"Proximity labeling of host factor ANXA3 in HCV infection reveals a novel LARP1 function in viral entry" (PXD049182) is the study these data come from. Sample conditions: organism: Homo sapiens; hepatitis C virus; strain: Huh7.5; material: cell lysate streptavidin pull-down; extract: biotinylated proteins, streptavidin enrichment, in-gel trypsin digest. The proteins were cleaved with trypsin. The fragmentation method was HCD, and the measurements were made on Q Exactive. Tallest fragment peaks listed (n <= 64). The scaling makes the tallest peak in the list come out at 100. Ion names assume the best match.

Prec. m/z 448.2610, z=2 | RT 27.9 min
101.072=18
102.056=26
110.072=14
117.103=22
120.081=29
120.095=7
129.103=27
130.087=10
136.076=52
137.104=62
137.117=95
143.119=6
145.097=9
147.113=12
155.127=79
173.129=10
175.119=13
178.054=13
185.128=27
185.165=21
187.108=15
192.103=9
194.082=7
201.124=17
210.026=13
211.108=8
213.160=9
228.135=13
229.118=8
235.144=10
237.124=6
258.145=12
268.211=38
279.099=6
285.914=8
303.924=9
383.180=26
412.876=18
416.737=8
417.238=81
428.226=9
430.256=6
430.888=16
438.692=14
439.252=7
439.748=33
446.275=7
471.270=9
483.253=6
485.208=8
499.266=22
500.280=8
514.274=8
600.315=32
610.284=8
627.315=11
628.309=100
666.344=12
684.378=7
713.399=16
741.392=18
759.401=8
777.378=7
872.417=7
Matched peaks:
m/z 155.127: y1
m/z 268.211: y2
m/z 428.226: b3
m/z 499.266: b4
m/z 628.309: b5
m/z 741.392: b6
m/z 137.117: y1-H2O
m/z 471.270: a4
m/z 600.315: a5
m/z 713.399: a6
m/z 439.252: precursor-H2O 2+
m/z 439.748: precursor-NH3 2+
m/z 102.056: immonium E
m/z 120.081: immonium F
Peptide call: R(+10.01)NFAELK(+8.01)
Estimated probability: 95%
Mods: a heavy SILAC label on R1 and a heavy SILAC label on K7 | Chemical formula: C27[13C]12H64N6[15N]6O11 | Share of listed intensity explained: 41% | Bond coverage: 4 of 6 | Source protein: Large ribosomal subunit protein uL30 (RPL7, P18124) | Location: 23-29